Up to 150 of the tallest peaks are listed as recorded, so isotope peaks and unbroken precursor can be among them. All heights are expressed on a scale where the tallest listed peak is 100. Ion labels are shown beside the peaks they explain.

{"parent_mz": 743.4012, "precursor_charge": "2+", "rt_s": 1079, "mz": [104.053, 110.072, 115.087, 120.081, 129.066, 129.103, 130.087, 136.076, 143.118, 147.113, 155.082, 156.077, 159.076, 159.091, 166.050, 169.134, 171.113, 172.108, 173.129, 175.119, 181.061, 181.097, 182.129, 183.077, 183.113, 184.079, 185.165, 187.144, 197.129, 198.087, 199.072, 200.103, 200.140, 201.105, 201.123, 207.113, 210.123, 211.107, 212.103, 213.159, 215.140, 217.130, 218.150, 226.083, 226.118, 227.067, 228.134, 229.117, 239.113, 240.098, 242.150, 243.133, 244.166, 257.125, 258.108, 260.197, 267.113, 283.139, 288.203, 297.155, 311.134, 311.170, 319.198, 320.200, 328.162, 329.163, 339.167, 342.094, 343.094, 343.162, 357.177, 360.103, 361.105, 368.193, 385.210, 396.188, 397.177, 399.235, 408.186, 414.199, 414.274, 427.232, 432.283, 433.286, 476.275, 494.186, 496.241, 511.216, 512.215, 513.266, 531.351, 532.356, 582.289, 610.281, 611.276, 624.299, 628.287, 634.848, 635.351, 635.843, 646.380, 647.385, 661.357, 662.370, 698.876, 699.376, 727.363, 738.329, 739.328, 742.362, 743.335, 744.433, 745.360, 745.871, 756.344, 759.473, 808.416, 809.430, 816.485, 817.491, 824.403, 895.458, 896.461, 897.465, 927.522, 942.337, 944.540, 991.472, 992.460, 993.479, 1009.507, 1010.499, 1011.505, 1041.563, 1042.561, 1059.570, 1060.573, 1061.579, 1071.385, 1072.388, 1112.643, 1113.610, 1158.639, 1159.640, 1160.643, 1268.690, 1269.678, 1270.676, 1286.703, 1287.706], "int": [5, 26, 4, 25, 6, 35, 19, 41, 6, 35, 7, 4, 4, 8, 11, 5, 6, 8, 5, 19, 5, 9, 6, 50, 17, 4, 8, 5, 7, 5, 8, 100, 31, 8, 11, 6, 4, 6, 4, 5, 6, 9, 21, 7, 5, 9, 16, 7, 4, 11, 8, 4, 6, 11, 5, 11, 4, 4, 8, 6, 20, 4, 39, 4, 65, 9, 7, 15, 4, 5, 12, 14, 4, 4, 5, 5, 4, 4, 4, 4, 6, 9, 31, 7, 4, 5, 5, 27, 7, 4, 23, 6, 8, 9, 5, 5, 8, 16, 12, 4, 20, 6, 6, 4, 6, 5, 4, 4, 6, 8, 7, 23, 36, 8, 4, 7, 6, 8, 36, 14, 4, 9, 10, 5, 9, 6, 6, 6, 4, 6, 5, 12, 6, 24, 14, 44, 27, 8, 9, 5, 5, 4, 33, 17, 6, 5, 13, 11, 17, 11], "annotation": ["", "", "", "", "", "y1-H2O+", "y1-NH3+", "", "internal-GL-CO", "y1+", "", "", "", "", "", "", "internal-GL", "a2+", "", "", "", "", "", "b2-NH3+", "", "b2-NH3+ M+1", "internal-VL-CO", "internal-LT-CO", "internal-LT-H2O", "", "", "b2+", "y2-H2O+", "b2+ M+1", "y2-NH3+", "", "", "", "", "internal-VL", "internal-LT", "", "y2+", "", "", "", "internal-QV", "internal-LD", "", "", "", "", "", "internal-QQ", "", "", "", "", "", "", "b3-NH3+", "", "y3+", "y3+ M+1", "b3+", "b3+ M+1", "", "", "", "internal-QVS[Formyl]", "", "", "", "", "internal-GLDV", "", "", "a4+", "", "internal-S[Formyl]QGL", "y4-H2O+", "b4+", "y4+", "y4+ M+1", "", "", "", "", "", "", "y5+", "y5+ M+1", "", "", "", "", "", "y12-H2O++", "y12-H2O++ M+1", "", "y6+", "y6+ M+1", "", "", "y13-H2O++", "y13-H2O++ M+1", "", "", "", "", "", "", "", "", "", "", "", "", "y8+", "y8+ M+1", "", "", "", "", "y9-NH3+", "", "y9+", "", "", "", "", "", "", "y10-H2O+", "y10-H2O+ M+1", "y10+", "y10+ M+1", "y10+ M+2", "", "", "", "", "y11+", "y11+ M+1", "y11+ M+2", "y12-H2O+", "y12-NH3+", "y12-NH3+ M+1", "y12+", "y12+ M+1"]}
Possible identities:
1. AQQVS[Formyl]QGLDVLTAK, probability 90%
Modifications: formylation on S5 | Theoretical neutral mass: 1484.7835 Da | Bond coverage: 11 of 13 | Protein match: Vinculin (VCL, P18206) | Residues: 353-366 | Neutral mass: 1484.788 Da | Stretches of unproven order: A1-Q2, G7-L8

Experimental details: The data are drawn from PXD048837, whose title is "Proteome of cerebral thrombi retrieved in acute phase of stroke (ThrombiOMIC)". The sample is from Homo sapiens. Recorded for this sample: material: cerebral thrombus; clinical group: acute ischemic stroke with large vessel occlusion; treatment: mechanical thrombectomy; extract: gel portion 130-40 kDa, in-gel tryptic digest. Proteins were proteolysed with trypsin. The peptide ions were fragmented by HCD; the mass spectrometer was Q Exactive.